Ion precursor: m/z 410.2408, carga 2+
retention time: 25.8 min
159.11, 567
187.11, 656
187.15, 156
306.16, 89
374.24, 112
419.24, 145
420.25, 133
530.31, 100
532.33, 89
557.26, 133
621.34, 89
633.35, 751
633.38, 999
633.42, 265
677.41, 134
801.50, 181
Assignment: SVTLLMR
Conf.: 0.98
Modified residues: none
Calculated monoisotopic mass: 818.4684 Da
Matched intensity: 55%
Backbone bonds with an ion: 4 of 6
Measured neutral mass: 818.467 Da
Fragment assignments: a2 (159.11), b2 (187.11), y2 (306.16), y3 (419.24), y4 (532.33), y5 (633.38)

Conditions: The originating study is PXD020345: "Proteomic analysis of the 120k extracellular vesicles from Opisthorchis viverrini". Taxonomy: Opisthorchis viverrini. The sample: material: 120k extracellular vesicles from adult worm excretory/secretory products; medium: RPMI 1640 with 1% glucose; extract: surface peptides (trypsin shaving). The peptides come from proteins digested with trypsin. The mass spectrometer was TripleTOF 6600.